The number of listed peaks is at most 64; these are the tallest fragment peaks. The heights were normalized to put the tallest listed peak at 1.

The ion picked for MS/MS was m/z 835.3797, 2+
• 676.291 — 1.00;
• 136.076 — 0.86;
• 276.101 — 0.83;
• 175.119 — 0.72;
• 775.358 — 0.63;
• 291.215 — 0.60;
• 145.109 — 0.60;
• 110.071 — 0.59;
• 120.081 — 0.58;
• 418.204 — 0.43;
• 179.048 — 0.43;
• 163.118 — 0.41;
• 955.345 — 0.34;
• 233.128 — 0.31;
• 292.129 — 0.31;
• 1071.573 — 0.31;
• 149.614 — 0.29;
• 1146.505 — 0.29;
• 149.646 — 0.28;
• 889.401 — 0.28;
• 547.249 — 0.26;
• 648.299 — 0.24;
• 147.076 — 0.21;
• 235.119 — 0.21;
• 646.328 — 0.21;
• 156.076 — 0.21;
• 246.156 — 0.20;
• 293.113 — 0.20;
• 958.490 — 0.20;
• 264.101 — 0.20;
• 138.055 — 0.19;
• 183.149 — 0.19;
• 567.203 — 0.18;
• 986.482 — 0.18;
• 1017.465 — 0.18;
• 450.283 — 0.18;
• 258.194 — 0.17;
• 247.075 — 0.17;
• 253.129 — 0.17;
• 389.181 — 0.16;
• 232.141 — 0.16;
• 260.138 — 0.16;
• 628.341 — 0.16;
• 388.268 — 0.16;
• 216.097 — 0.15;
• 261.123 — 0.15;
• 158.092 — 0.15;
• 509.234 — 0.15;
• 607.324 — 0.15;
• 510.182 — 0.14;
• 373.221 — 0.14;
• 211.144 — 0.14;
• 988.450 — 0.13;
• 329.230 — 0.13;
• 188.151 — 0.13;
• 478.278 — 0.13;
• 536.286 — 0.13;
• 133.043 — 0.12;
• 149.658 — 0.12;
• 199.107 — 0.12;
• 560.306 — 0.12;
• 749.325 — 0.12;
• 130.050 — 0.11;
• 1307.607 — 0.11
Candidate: [+144.1021]-TGDEEVNQEFINM (high)
Modifications: an iTRAQ 4-plex tag on the N-terminus
Calculated monoisotopic mass: 1668.7423 Da
Precursor error: +1.5 ppm
Bond coverage: 9 of 12
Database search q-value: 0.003
Source protein: Myeloid leukemia factor 1 (Mlf1, Q9QWV4)
Location: 175-187
Taxon: Mus musculus
Order taken from the database: G2-D3, F10-I11, N12-M13
Peak assignments:
• 676.291 — 1.00 b5;
• 136.076 — 0.86 ?;
• 276.101 — 0.83 ?;
• 175.119 — 0.72 ?;
• 775.358 — 0.63 b6;
• 291.215 — 0.60 ?;
• 145.109 — 0.60 whole tag;
• 110.071 — 0.59 ?;
• 120.081 — 0.58 imm(F);
• 418.204 — 0.43 b3;
• 179.048 — 0.43 ?;
• 163.118 — 0.41 ?;
• 955.345 — 0.34 ?;
• 233.128 — 0.31 ?;
• 292.129 — 0.31 ?;
• 1071.573 — 0.31 ?;
• 149.614 — 0.29 ?;
• 1146.505 — 0.29 b9;
• 149.646 — 0.28 ?;
• 889.401 — 0.28 b7;
• 547.249 — 0.26 b4;
• 648.299 — 0.24 a5;
• 147.076 — 0.21 ?;
• 235.119 — 0.21 ?;
• 646.328 — 0.21 ?;
• 156.076 — 0.21 ?;
• 246.156 — 0.20 b1;
• 293.113 — 0.20 ?;
• 958.490 — 0.20 ?;
• 264.101 — 0.20 y2;
• 138.055 — 0.19 ?;
• 183.149 — 0.19 ?;
• 567.203 — 0.18 ?;
• 986.482 — 0.18 ?;
• 1017.465 — 0.18 b8;
• 450.283 — 0.18 ?;
• 258.194 — 0.17 ?;
• 247.075 — 0.17 y2-NH3;
• 253.129 — 0.17 ?;
• 389.181 — 0.16 ?;
• 232.141 — 0.16 ?;
• 260.138 — 0.16 ?;
• 628.341 — 0.16 ?;
• 388.268 — 0.16 ?;
• 216.097 — 0.15 ?;
• 261.123 — 0.15 ?;
• 158.092 — 0.15 ?;
• 509.234 — 0.15 ?;
• 607.324 — 0.15 ?;
• 510.182 — 0.14 ?;
• 373.221 — 0.14 ?;
• 211.144 — 0.14 ?;
• 988.450 — 0.13 ?;
• 329.230 — 0.13 ?;
• 188.151 — 0.13 ?;
• 478.278 — 0.13 ?;
• 536.286 — 0.13 ?;
• 133.043 — 0.12 ?;
• 149.658 — 0.12 ?;
• 199.107 — 0.12 ?;
• 560.306 — 0.12 ?;
• 749.325 — 0.12 ?;
• 130.050 — 0.11 ?;
• 1307.607 — 0.11 ?

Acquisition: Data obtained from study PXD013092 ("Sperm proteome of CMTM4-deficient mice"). The sample analysed here came from Mus musculus. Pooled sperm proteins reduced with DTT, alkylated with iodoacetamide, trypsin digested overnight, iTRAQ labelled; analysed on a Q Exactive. Sample details: material: sperm; itraq mix: Cmtm4 knockout and wild type. Digest: trypsin. Spectra were acquired on Q Exactive.